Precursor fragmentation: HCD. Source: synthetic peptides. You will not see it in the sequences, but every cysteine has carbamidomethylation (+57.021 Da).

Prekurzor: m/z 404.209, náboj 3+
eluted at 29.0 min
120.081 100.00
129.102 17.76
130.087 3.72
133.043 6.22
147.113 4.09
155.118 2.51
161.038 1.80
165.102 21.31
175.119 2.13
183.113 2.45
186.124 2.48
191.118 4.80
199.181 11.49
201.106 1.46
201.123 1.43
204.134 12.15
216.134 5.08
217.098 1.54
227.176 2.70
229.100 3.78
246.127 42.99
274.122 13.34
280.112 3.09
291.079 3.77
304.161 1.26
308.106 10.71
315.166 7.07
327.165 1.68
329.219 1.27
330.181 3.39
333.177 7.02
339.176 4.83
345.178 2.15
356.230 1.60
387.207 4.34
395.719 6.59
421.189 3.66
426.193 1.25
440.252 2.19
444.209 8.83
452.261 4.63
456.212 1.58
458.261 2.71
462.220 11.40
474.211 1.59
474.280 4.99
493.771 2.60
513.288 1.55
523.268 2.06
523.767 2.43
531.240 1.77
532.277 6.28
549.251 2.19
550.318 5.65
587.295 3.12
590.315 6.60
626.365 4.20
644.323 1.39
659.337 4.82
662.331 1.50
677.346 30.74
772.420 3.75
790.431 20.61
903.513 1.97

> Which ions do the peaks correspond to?
147.113	y1
204.134	y2
333.177	y3
462.220	y4
590.315	y5
677.346	y6
339.176	y6++
790.431	y7
395.719	y7++
903.513	y8
452.261	y8++
532.277	y9++
308.106	b2
421.189	b3
129.102	y1-H2O
130.087	y1-NH3
186.124	y2-H2O
315.166	y3-H2O
444.209	y4-H2O
659.337	y6-H2O
772.420	y7-H2O
387.207	y7-NH3++
523.268	y9-H2O++
523.767	y9-NH3++
280.112	a2
183.113	internal LS-H2O
199.181	internal LL-CO
201.123	internal LS
216.134	internal SK
227.176	internal LL
246.127	internal CL-CO
274.122	internal CL
327.165	internal SKE-H2O
329.219	internal LSK
345.178	internal SKE
458.261	internal LSKE
120.081	Imm-F
133.043	Imm-C(cam)

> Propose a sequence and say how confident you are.
  FCLLSKEEGK (prob. 99%)